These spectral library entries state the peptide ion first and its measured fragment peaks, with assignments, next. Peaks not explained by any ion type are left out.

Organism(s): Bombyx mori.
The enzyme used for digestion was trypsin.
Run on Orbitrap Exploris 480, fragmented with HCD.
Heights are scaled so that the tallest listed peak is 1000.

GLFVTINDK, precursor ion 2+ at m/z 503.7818
1. (120.081, 1000) F immonium
2. (262.140, 484) y2
3. (147.113, 434) y1
4. (143.118, 418) a2
5. (129.102, 399) y1-H2O
6. (590.317, 292) y5
7. (376.183, 200) y3
8. (130.087, 186) y1-NH3
9. (219.149, 168) internal FV-CO
10. (689.386, 168) y6
11. (171.113, 140) b2
12. (215.139, 137) internal TI
13. (836.455, 97) y7
14. (358.173, 85) y3-H2O
15. (197.129, 71) internal TI-H2O
16. (187.144, 68) internal TI-CO
17. (489.266, 63) y4
18. (201.124, 56) internal VT
19. (247.144, 54) internal FV
Reliability: 0.99

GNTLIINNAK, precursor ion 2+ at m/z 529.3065
1. (672.406, 1000) y6
2. (342.178, 898) internal INN
3. (559.321, 770) y5
4. (273.120, 494) b3
5. (255.109, 460) b3-H2O
6. (446.237, 447) y4
7. (172.072, 442) b2
8. (785.490, 311) y7
9. (187.144, 210) internal TL-CO
10. (368.194, 183) b4-H2O
11. (332.194, 171) y3
12. (129.103, 150) y1-H2O
13. (429.210, 139) y4-NH3
14. (147.113, 139) y1
15. (155.046, 137) b2-NH3
16. (229.094, 134) internal NN
17. (218.151, 113) y2
18. (245.126, 112) a3
19. (199.181, 110) internal LI-CO
20. (215.140, 108) internal TL
21. (197.129, 98) internal TL-H2O
22. (886.546, 94) y8
23. (300.131, 93) internal NNA
24. (386.206, 91) b4
25. (227.176, 90) internal LI
26. (655.385, 74) y6-NH3
27. (542.291, 70) y5-NH3
Reliability: 0.99

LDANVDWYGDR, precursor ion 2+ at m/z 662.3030
1. (811.339, 1000) y6
2. (696.312, 781) y5
3. (229.119, 593) b2
4. (175.119, 532) y1
5. (910.408, 384) y7
6. (1024.452, 338) y8
7. (1210.515, 320) y10
8. (201.124, 289) a2
9. (510.230, 250) y4
10. (347.169, 206) y3
Reliability: 0.99